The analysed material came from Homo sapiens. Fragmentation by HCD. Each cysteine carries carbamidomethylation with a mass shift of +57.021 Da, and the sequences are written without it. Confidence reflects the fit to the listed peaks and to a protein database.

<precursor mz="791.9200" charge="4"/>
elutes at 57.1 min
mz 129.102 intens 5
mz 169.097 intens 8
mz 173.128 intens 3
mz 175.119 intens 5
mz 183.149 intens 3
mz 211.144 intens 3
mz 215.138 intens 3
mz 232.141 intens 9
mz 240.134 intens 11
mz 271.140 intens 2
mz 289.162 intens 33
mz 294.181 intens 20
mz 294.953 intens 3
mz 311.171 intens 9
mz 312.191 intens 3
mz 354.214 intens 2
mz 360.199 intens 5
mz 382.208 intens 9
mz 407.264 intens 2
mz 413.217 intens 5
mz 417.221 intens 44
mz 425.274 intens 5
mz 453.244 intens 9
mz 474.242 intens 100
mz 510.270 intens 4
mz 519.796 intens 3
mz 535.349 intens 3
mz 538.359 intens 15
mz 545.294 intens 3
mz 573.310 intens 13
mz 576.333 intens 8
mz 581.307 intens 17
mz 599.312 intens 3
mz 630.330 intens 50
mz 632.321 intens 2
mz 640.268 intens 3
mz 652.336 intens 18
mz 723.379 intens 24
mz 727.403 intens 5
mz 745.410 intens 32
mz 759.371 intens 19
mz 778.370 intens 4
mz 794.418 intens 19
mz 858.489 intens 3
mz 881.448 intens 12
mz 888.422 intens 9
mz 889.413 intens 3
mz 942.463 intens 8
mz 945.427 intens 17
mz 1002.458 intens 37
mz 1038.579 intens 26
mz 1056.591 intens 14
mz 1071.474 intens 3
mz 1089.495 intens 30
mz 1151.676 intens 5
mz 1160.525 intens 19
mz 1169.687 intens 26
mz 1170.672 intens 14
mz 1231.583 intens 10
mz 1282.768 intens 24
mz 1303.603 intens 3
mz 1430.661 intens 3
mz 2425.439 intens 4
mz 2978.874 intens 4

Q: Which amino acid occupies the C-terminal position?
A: R = arginine.

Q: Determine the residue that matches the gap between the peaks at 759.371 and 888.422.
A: It works out to 129.051, which fits glutamate (E) (residue mass 129.043).

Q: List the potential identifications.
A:
1. KSSLESIPLTLLPAAAAAGAAAASGGEEGVGGAGGR: very high, 99%

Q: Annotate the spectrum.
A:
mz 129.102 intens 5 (?)
mz 169.097 intens 8 (internal PA)
mz 173.128 intens 3 (?)
mz 175.119 intens 5 (y1+)
mz 183.149 intens 3 (internal IP-CO)
mz 211.144 intens 3 (internal IP)
mz 215.138 intens 3 (internal LT)
mz 232.141 intens 9 (y2+)
mz 240.134 intens 11 (internal PAA)
mz 271.140 intens 2 (internal AAAG)
mz 289.162 intens 33 (y3+)
mz 294.181 intens 20 (internal PLT-H2O)
mz 294.953 intens 3 (?)
mz 311.171 intens 9 (internal PAAA)
mz 312.191 intens 3 (internal PLT)
mz 354.214 intens 2 (?)
mz 360.199 intens 5 (y4+)
mz 382.208 intens 9 (internal PAAAA)
mz 407.264 intens 2 (?)
mz 413.217 intens 5 (b8-NH3++)
mz 417.221 intens 44 (y5+)
mz 425.274 intens 5 (internal IPLT)
mz 453.244 intens 9 (internal PAAAAA)
mz 474.242 intens 100 (y6+)
mz 510.270 intens 4 (?)
mz 519.796 intens 3 (b10-H2O++)
mz 535.349 intens 3 (?)
mz 538.359 intens 15 (internal PLTLL)
mz 545.294 intens 3 (b5+)
mz 573.310 intens 13 (y7+)
mz 576.333 intens 8 (b11-H2O++)
mz 581.307 intens 17 (?)
mz 599.312 intens 3 (?)
mz 630.330 intens 50 (y8+)
mz 632.321 intens 2 (b6+)
mz 640.268 intens 3 (?)
mz 652.336 intens 18 (?)
mz 723.379 intens 24 (?)
mz 727.403 intens 5 (b7-H2O+)
mz 745.410 intens 32 (b7+)
mz 759.371 intens 19 (y9+)
mz 778.370 intens 4 (?)
mz 794.418 intens 19 (?)
mz 858.489 intens 3 (?)
mz 881.448 intens 12 (?)
mz 888.422 intens 9 (y10+)
mz 889.413 intens 3 (?)
mz 942.463 intens 8 (?)
mz 945.427 intens 17 (y11+)
mz 1002.458 intens 37 (y12+)
mz 1038.579 intens 26 (b23++)
mz 1056.591 intens 14 (b10+)
mz 1071.474 intens 3 (y13-H2O+)
mz 1089.495 intens 30 (y13+)
mz 1151.676 intens 5 (b11-H2O+)
mz 1160.525 intens 19 (y14+)
mz 1169.687 intens 26 (b11+)
mz 1170.672 intens 14 (?)
mz 1231.583 intens 10 (?)
mz 1282.768 intens 24 (b12+)
mz 1303.603 intens 3 (?)
mz 1430.661 intens 3 (y18+)
mz 2425.439 intens 4 (?)
mz 2978.874 intens 4 (?)

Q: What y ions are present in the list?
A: y1, y2, y3, y4, y5, y6, y7, y8, y9, y10, y11, y12, y13, y14 and y18.

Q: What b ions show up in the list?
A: b5, b6, b7, b10, b11, b12 and b23.

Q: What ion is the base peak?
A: The peak at m/z 474.242 is y6+: the last 6 residues (GGAGGR), charge 1+.

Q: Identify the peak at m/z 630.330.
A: The signal at m/z 630.330 is annotated y8+: the last 8 residues (GVGGAGGR), charge 1+.